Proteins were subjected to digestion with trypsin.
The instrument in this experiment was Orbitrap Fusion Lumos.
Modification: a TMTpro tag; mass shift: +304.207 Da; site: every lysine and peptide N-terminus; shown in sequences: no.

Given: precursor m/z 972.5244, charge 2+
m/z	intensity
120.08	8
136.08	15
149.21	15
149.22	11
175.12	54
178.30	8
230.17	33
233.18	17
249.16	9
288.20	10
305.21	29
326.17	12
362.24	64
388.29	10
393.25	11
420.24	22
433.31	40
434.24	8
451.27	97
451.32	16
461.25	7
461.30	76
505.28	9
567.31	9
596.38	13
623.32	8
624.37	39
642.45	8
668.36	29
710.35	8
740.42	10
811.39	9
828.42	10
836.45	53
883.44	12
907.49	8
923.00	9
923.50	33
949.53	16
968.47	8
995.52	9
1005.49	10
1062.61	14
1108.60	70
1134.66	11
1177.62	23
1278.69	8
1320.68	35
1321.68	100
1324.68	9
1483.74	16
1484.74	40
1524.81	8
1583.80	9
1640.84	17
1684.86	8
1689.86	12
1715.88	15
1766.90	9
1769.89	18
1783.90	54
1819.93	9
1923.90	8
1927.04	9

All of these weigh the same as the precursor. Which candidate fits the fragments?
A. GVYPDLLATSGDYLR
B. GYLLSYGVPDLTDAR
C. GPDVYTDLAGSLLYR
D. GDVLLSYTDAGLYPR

A

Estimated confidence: 99%
Explained peaks:
175.12	y_1
288.20	y_2
451.27	y_3
623.32	y_5
710.35	y_6
811.39	y_7
995.52	y_9
1108.60	y_10
1320.68	y_12
1483.74	y_13
362.24	b_1
461.30	b_2
624.37	b_3
836.45	b_5
949.53	b_6
1062.61	b_7
434.24	y_3-NH3
433.31	a_2
596.38	a_3
326.17	internal-PDL
136.08	Y immonium
305.21	intact tag